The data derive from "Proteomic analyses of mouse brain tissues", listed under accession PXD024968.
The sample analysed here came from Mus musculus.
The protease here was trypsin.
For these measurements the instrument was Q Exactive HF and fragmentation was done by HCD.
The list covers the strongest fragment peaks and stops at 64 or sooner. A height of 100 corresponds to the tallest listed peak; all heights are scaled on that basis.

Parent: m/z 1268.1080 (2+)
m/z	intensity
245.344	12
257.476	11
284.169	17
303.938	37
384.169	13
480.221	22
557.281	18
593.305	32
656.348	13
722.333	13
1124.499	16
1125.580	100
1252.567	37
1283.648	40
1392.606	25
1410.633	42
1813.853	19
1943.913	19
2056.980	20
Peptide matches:
#1 GADVHLEC[Carbamidomethyl]ELQGTPPFQVSWHK 90%
Calculated monoisotopic mass: 2534.2012 Da
Precursor error: +0.1 ppm
Explained intensity: 78%
Cleavages seen: 9 of 21
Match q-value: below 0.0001
Source protein: Titin (Ttn, A2ASS6)
Protein positions: 8301-8322
Identified fragments: y2 (284.169) | b5 (480.221) | y4 (557.281) | b6 (593.305) | y5 (656.348) | b7 (722.333) | b10 (1124.499) | y9 (1125.580) | b11 (1252.567) | y11 (1283.648) | b13-H2O (1392.606) | b13 (1410.633) | y15 (1813.853)